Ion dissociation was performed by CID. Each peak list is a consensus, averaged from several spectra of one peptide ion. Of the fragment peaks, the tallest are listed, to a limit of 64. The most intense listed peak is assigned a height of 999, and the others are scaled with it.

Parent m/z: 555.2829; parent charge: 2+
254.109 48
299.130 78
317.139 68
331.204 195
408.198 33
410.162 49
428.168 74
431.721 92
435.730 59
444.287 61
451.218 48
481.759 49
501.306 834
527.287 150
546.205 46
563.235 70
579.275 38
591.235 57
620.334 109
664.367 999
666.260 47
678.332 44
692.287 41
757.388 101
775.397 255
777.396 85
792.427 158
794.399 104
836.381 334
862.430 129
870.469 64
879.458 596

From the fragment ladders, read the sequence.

The precursor's neutral mass is 1108.551 Da, given m/z 555.2829 and charge 2+.

y fragments, read from the C-terminus, starting with one water and one proton (19.018):
y 331.204: +312.186 = a mass that would fit R + R
y 444.287: +113.083 = L/I
y 501.306: +57.019 = G
y 664.367: +163.061 = Y
y 792.427: +128.060 = Q
y 879.458: +87.031 = S
From the last y ion to the whole peptide (MH+): 230.10 = a gap that may be E + T, or M + V (this step gives no order)

Stepping through the b ions from the N-terminus, beginning from a proton (1.007):
b 666.260: +665.253 = an unassigned stretch
b 836.381: +170.121 = a gap that may be A + V, or G + L/I (this step gives no order)
Delta (MH+ - H2O - last b): 255.17 = a gap that may be R + V (this step gives no order)

Across the two ladders, b 836.381 to the complement of y 331.204: 57.02 = G

These steps get as far as (230.10 Da)SQYGLG(255.17 Da), leaving the gaps open. I and L are not distinguished.

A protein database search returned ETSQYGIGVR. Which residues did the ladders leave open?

ET weighs 230.090, for the gap of 230.10.
VR weighs 255.170, for the gap of 255.17.
Total: 1108.551 Da calculated, 1108.551 Da from the precursor.

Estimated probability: 99%
Labelled peaks:
331.20: y3
444.29: y4
501.31: y5
664.37: y6
792.43: y7
879.46: y8
666.26: b6
836.38: b8
775.40: y7-NH3
862.43: y8-NH3
431.72: y8-NH3++
481.76: y9-H2O++
428.17: b4-H2O
591.24: b5-H2O
299.13: TSQ-H2O internal
317.14: TSQ internal